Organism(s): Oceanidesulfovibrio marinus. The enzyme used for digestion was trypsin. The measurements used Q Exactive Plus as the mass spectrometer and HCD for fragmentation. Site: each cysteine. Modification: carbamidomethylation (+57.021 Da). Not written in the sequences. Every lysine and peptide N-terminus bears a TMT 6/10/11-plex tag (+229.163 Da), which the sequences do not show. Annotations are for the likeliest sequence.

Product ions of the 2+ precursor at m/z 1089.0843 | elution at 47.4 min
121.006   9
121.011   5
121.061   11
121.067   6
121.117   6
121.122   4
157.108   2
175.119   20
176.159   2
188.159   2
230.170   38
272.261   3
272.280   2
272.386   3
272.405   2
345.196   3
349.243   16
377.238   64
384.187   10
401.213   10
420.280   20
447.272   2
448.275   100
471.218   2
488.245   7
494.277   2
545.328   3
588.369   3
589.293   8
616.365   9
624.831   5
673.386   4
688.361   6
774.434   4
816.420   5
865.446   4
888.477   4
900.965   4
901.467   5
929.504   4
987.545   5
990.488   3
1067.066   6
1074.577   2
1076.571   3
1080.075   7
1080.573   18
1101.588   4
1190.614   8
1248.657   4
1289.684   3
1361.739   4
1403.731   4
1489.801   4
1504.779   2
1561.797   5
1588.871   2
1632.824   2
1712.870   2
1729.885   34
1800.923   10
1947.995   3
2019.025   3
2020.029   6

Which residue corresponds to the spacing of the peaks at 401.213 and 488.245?
Difference 87.032, in line with serine (S) (residue mass 87.032).

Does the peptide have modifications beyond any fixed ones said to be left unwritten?
No modification to report.

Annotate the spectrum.
y1 +R: 175.12
y3 +PE: 401.21
y4 +S: 488.25
y5 +T: 589.29
y6 +V: 688.36
y7 +Q: 816.42
y8 +L: 929.50
y9 +F: 1076.57
y10 +N: 1190.61
y11 +V: 1289.68
y12 +N: 1403.73
y13 +T: 1504.78
y14 +G: 1561.80
y15 +A: 1632.82
y16 +P: 1729.89
y16 2+: 865.45
y17 +A: 1800.92
y17 2+: 900.97
b1 +F: 377.24
b2 +A: 448.28
b3 +P: 545.33
b4 +A: 616.37
b5 +G: 673.39
b6 +T: 774.43
b7 +N: 888.48
b8 +V: 987.55
b9 +N: 1101.59
b10 +F: 1248.66
b11 +L: 1361.74
b12 +Q: 1489.80
b13 +V: 1588.87
y1-H2O: 157.11
y3-NH3: 384.19
y4-NH3: 471.22
y16-NH3: 1712.87
a1: 349.24
a2: 420.28
a4: 588.37
precursor-H2O 2+: 1080.08
precursor-NH3 2+: 1080.57
whole tag: 230.17
y17 2+ isotope: 901.47

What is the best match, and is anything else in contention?
FAPAGTNVNFLQVTSPER (confidence 0.99)

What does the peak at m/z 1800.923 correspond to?
m/z 1800.923 represents y17, namely the last 17 residues (APAGTNVNFLQVTSPER), charge 1+.

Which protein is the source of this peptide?
Diaminopimelate epimerase (dapF, A0A6P1ZCQ3), residues 172 to 189.

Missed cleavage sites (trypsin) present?
No, none.